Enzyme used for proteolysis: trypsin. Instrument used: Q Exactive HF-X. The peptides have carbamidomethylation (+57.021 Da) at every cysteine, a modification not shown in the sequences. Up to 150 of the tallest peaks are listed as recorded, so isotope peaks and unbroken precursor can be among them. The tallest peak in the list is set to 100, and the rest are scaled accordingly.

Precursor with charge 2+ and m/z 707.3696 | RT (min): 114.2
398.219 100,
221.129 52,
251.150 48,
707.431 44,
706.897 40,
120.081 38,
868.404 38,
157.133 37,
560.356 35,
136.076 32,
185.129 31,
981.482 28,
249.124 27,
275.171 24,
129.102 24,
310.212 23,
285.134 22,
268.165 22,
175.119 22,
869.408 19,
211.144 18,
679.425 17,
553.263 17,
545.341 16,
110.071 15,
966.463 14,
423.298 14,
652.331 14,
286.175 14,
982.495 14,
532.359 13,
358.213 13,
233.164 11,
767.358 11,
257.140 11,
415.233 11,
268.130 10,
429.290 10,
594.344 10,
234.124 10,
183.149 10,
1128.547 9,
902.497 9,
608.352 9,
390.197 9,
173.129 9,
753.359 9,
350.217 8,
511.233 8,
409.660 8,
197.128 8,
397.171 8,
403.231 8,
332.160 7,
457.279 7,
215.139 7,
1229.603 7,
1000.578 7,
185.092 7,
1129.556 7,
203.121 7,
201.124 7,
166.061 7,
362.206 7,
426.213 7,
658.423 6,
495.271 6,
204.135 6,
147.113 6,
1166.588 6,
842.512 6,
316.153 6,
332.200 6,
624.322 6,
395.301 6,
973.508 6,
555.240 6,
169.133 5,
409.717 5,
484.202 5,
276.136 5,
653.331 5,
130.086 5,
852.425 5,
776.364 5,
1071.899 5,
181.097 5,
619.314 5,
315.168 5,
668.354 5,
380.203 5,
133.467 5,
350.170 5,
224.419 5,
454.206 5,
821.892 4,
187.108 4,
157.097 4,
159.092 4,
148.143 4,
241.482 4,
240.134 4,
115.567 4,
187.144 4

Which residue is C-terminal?
Lysine, i.e. K.

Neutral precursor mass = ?
The m/z less the proton mass (1.00728), all multiplied by 2, is 1412.725 Da.

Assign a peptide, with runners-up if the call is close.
{"ALTFITDVYDGAK": 0.99}

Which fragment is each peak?
120.081 [imm(F)], 129.102 [y1-H2O], 130.086 [y1-NH3], 136.076 [imm(Y)], 147.113 [y1], 157.133 [a2], 185.129 [b2], 201.124 [y2-NH3], 268.165 [b3-H2O], 275.171 [y3], 286.175 [b3], 362.206 [internal LTF], 390.197 [y4], 415.233 [b4-H2O], 553.263 [y5], 652.331 [y6], 653.331 [y6 M+1], 767.358 [y7], 868.404 [y8], 869.408 [y8 M+1], 981.482 [y9], 1128.547 [y10], 1129.556 [y10 M+1], 1229.603 [y11]